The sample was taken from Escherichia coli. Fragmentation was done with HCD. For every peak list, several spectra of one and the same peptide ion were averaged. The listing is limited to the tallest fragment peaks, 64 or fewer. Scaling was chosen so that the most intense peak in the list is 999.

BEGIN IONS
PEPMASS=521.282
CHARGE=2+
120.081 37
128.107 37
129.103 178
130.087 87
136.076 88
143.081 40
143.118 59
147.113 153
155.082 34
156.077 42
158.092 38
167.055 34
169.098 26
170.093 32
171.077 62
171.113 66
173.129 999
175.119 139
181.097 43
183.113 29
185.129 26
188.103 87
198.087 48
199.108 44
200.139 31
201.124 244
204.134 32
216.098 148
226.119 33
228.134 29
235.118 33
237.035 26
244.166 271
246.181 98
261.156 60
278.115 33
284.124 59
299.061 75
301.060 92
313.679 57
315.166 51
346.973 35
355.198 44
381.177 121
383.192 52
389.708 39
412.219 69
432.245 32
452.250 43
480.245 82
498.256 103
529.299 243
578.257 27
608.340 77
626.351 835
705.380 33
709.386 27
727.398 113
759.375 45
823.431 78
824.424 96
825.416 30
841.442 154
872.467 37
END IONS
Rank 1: SLNTPPGEVK
Match probability: 99%
Alternative assignments: none close
Monoisotopic mass: 1040.5502 Da
Organism: Escherichia coli
Residues the ladder does not order: S1-L2, G7-E8
Identified fragments: 129.103 is y1-H2O | 130.087 is y1-NH3 | 147.113 is y1 | 155.082 is internal PG | 171.113 is internal TP-CO | 173.129 is a2 | 181.097 is internal TP-H2O | 183.113 is b2-H2O | 188.103 is internal NT-CO | 198.087 is internal NT-H2O | 199.108 is internal TP | 200.139 is internal LN-CO | 201.124 is b2 | 216.098 is internal NT | 228.134 is internal LN | 246.181 is y2 | 284.124 is internal PGE | 313.679 is y6^2 | 315.166 is b3 | 355.198 is y7-H2O^2 | 381.177 is internal PPGE | 383.192 is internal PGEV | 412.219 is y8-H2O^2 | 432.245 is y4 | 480.245 is internal PPGEV | 529.299 is y5 | 608.340 is y6-H2O | 626.351 is y6 | 709.386 is y7-H2O | 727.398 is y7 | 823.431 is y8-H2O | 841.442 is y8